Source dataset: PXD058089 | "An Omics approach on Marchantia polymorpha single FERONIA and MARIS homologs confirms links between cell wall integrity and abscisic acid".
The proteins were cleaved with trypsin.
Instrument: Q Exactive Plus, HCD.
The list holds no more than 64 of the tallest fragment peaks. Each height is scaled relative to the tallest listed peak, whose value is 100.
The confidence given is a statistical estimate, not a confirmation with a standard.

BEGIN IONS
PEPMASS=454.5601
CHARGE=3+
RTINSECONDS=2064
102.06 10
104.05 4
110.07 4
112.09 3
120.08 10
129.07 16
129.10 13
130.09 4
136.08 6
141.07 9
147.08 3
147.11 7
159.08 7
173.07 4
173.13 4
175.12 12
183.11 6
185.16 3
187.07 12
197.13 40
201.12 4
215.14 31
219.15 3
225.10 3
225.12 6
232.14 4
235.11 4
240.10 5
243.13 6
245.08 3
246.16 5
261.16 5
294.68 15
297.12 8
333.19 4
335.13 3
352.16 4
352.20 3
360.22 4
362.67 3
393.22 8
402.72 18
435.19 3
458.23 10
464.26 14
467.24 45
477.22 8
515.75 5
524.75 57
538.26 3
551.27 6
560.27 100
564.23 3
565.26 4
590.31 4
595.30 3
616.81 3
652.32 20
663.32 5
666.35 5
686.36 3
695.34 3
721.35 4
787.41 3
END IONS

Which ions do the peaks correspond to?
a1 = 102.06 | imm(R-NH3) = 112.09 | internal TG-H2O = 141.07 | internal TG = 159.08 | internal VT-CO = 173.13 | y1 = 175.12 | internal VT-H2O = 183.11 | internal AD = 187.07 | internal VT = 201.12 | a2 = 215.14 | b2-H2O = 225.12 | y2 = 232.14 | b2 = 243.13 | internal DE = 245.08 | y5^2 = 294.68 | y3 = 333.19 | y6^2 = 352.20 | y7^2 = 402.72 | y8-H2O^2 = 458.23 | y8^2 = 467.24 | y9-H2O^2 = 515.75 | y9^2 = 524.75 | y10-H2O^2 = 551.27 | y10^2 = 560.27 | y11^2 = 616.81 | y6-NH3 = 686.36 | y7-NH3 = 787.41

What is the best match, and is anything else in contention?
EIADETDRVTGR (prob. 0.99)